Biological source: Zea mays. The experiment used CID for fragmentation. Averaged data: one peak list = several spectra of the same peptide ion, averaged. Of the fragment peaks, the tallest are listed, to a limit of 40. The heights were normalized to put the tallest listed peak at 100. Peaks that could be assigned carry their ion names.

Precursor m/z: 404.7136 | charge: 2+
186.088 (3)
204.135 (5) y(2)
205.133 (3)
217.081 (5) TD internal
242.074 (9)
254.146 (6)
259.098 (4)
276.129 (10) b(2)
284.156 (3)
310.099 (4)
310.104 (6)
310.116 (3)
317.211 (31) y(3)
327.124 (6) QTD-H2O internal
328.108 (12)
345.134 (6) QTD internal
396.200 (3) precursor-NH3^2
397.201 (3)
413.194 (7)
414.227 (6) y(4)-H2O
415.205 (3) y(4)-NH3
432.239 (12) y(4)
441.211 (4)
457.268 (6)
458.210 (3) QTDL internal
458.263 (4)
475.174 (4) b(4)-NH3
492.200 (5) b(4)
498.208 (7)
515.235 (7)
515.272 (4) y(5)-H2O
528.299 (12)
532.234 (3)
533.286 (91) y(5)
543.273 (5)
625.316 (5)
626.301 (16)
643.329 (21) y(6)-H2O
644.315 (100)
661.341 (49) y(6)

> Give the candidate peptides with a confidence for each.
FQTDLGK - high, 99%

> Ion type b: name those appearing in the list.
b2 and b4.

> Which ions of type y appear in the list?
y2, y3, y4, y5 and y6.

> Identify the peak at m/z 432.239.
What appears at m/z 432.239 is y(4), namely the last 4 residues (DLGK), charge 1+.